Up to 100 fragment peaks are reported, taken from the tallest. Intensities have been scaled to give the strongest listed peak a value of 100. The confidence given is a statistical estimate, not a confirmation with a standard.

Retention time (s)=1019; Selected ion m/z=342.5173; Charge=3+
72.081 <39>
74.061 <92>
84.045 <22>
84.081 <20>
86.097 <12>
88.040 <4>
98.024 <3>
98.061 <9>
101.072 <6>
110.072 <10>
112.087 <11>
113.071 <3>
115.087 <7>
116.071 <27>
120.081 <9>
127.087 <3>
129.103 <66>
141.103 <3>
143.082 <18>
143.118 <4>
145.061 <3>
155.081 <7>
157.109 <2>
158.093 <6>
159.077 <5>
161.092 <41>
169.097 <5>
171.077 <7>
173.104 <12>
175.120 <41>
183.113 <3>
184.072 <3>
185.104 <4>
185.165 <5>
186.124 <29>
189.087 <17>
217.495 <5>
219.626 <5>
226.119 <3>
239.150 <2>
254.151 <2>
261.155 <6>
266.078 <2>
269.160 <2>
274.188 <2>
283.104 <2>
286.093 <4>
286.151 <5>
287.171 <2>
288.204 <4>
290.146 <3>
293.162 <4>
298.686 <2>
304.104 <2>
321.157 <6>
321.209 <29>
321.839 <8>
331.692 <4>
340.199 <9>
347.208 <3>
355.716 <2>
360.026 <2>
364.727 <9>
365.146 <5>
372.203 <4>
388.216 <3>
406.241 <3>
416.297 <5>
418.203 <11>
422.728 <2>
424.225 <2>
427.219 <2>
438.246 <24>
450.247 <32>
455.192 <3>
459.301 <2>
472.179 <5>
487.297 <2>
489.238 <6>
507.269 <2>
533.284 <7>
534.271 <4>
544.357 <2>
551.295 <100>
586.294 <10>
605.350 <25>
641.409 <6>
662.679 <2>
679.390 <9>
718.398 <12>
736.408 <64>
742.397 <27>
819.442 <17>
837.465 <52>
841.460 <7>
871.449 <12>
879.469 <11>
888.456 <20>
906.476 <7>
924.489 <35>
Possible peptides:
1. TSTGKTFQR 99%
Mods: none
Error: -0.1 ppm
Cleavages seen: 7 of 8
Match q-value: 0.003
Protein match: Ubiquitin carboxyl-terminal hydrolase 24 (USP24, Q9UPU5)
Residues: 2550-2558
Taxon: Homo sapiens
Annotated peaks:
175.120 y1
450.247 y3
551.295 y4
679.390 y5
340.199 y5++
736.408 y6
837.465 y7
924.489 y8
189.087 b2
157.109 y1-H2O
158.093 y1-NH3
286.151 y2-NH3
533.284 y4-H2O
534.271 y4-NH3
718.398 y6-H2O
819.442 y7-H2O
906.476 y8-H2O
171.077 b2-H2O
74.061 a1
161.092 a2
159.077 int(TG)
186.124 int(GK)
269.160 int(TGK-H2O)
287.171 int(TGK)
84.045 Imm-Q-NH3
84.081 Imm-K-NH3
101.072 Imm-Q
112.087 Imm-R-NH3
120.081 Imm-F

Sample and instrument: Taxon: Homo sapiens. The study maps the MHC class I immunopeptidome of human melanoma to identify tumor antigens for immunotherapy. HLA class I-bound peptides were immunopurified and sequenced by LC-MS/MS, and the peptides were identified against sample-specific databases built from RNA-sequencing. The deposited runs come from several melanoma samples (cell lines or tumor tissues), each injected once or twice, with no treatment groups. The sample: extract: MHC class I immunoprecipitated peptides. Digestion protocol: none (no protease). MS/MS acquired on orbitrap.